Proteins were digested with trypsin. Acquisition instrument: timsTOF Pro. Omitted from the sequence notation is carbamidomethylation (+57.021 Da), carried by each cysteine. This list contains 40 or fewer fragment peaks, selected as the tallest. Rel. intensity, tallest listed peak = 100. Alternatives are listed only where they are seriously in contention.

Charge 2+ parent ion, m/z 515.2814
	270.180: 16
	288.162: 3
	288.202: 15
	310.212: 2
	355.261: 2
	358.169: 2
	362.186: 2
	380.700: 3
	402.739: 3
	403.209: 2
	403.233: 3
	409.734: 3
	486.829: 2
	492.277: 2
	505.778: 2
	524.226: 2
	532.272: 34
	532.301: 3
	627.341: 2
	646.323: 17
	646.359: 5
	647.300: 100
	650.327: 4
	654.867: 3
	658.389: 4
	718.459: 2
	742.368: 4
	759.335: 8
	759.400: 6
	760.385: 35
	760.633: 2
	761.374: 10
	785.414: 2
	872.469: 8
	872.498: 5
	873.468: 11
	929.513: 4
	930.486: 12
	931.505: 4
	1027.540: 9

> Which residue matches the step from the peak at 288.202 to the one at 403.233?
The gap amounts to 115.031; the matching residue is aspartate (D) at residue mass 115.027.

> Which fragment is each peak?
288.202 (y2+) | 403.233 (y3+) | 532.272 (y4+) | 647.300 (y5+) | 760.385 (y6+) | 380.700 (y6++) | 873.468 (y7+) | 930.486 (y8+) | 270.180 (b3+) | 627.341 (b6+) | 742.368 (b7+)

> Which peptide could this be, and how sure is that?
VGLIN(+0.98)EDIR (confident)

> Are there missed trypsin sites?
None.

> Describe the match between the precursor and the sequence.
The error is -1.9 ppm relative to the theoretical m/z of 515.2824.